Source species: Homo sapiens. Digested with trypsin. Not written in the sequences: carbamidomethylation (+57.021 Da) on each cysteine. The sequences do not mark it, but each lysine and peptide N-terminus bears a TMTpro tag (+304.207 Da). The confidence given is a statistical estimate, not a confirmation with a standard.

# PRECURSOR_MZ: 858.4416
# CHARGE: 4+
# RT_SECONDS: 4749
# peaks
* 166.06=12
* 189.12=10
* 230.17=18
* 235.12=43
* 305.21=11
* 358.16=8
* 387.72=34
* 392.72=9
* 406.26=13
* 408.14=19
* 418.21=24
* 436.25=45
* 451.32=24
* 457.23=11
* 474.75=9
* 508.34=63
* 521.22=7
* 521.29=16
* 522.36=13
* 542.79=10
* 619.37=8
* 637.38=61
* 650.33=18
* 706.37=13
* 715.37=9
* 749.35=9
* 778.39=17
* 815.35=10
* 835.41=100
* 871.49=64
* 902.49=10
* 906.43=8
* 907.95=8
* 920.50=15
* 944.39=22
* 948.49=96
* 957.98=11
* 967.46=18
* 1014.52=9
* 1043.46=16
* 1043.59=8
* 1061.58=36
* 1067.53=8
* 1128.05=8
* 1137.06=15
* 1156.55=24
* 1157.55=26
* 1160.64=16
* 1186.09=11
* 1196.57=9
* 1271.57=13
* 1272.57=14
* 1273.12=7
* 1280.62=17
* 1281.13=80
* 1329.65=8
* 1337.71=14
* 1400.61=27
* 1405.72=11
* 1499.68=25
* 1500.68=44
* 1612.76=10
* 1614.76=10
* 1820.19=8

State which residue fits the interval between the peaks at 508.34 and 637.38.
The separation is 129.04, consistent with glutamate (E) at residue mass 129.04.

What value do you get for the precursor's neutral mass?
3429.737 Da, calculated as (m/z − 1.00728) × 4.

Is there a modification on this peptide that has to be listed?
No reportable modification.

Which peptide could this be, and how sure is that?
TDEQGLIVEDLVEEVGREEDPHEGK
Assignment confidence: 99%

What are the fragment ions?
235.12 internal PH; 305.21 whole tag; 358.16 internal EDL; 387.72 y4^2; 406.26 b1; 436.25 y5^2; 451.32 y1; 457.23 internal IVED; 508.34 y2; 521.29 b2; 619.37 y3-18; 637.38 y3; 650.33 b3; 778.39 b4; 835.41 b5; 871.49 y5; 907.95 y13^2; 920.50 a6; 948.49 b6; 1061.58 b7; 1160.64 b8; 1280.62 b20^2

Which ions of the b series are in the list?
b1, b2, b3, b4, b5, b6, b7, b8 and b20.

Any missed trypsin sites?
The count is 1, after R17.

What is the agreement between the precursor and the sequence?
From the calculated m/z, 858.4422, an error of -0.7 ppm follows.

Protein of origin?
Ras GTPase-activating protein 1 (RASA1, P20936), residues 325 to 349.